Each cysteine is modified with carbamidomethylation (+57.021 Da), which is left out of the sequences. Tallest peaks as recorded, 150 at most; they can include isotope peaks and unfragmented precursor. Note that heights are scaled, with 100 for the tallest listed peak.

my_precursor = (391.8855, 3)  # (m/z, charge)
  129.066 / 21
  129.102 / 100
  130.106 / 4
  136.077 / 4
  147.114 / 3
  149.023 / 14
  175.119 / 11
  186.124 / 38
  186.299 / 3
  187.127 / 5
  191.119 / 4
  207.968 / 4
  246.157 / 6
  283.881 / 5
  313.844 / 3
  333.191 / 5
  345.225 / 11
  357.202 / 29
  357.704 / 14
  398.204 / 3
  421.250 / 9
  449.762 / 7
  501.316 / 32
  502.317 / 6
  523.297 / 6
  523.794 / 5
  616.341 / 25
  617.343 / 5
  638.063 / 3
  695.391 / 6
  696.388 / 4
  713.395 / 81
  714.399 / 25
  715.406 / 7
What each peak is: b2+ (129.07) | y1+ (175.12) | internal GK (186.12) | internal GK isotope (187.13) | y2+ (246.16) | internal FGK (333.19) | y3+ (345.23) | y7++ (357.20) | y7++ isotope (357.70) | internal GKPN(deam) (398.20) | y8++ (421.25) | y9++ (449.76) | y5+ (501.32) | y5+ isotope (502.32) | y10++ (523.30) | y10++ isotope (523.79) | y6+ (616.34) | y6+ isotope (617.34) | y7+ (713.40) | y7+ isotope (714.40) | y7+ 2nd isotope (715.41)
Suggested sequence: GAFGKPN(deam)GVVAR
Assignment confidence: 99%
Close rivals: n/a
Modifications: deamidation on N7 | Chemical formula: C52H84N16O15 | Monoisotopic mass: 1172.6302 Da | Precursor mass error: +3.8 ppm | Backbone bonds with an ion: 9 of 11 | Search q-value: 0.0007

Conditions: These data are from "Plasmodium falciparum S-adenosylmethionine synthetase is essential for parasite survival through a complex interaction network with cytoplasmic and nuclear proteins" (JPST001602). The study characterises S-adenosylmethionine synthetase (PfSAMS) of Plasmodium falciparum with a conditional knockdown and proximity-dependent biotin identification (BioID). Parasite lines expressing PfSAMS fused to GFP-BirA were biotin-labelled, and biotinylated proteins from schizonts or gametocytes were enriched on streptavidin and compared with controls to define the PfSAMS interaction network. Proteins were proteolysed with trypsin. Fragmentation | HCD.